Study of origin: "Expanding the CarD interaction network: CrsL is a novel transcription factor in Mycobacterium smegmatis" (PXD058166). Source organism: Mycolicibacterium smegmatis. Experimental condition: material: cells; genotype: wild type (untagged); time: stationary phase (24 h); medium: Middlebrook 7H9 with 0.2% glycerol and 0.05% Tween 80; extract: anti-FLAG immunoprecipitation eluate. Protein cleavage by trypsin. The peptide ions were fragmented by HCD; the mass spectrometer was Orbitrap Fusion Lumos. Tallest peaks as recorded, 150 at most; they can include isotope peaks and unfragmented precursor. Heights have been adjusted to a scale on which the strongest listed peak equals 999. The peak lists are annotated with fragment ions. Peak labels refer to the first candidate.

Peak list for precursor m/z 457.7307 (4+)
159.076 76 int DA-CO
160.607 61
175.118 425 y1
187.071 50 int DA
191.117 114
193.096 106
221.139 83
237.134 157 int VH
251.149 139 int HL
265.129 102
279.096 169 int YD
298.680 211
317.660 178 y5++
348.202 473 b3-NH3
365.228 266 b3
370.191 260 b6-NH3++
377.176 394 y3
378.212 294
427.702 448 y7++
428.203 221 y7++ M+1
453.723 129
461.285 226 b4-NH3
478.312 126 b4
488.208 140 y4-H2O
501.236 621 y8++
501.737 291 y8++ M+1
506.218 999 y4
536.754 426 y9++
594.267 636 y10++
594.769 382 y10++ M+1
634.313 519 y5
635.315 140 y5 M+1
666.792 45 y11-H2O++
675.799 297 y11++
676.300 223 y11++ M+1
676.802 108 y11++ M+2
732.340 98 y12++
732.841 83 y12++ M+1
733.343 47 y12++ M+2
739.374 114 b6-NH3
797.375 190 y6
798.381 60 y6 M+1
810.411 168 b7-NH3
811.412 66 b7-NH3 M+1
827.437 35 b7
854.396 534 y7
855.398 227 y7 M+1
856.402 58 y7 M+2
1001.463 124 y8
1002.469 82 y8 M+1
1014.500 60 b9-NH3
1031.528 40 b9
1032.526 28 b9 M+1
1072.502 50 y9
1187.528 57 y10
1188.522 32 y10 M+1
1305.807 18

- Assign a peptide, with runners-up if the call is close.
  KVHLYDAFGYKESDR (99%)